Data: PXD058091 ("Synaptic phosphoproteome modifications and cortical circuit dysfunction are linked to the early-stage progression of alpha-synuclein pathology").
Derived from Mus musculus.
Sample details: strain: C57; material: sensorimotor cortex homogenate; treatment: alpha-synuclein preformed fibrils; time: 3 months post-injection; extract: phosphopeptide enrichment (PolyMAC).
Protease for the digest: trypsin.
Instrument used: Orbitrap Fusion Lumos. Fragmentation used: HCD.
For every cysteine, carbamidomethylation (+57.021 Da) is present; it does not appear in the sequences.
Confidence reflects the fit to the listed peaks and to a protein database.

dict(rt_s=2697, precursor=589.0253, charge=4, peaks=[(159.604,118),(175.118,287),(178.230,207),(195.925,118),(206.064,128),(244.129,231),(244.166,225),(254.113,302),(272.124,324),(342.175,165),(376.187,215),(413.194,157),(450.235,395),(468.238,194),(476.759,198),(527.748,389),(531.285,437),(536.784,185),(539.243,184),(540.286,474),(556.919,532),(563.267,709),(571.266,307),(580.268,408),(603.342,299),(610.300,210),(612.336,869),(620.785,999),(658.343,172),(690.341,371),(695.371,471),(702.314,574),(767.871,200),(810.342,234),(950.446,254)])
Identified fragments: y1 +R = 175.118; y6++ = 413.194; y8++ +TQ = 527.748; y9++ +A = 563.267; y10++ +N[Deamidated] = 620.785; y11++ +Y = 702.314; y13++ +SE = 810.342; b5 = 603.342; b4-NH3++ = 244.129; internal FVE = 376.187
Call: KFVEVMSEYN[Deamidated]ATQSDYRER
Estimated confidence: 0.90
Modified residues: deamidation on N10 | Monoisotopic mass: 2352.0692 Da | Precursor error: +1.2 ppm | Share of listed intensity explained: 35% | Bond coverage: 8 of 18 | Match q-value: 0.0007 | Protein's organism: Mus musculus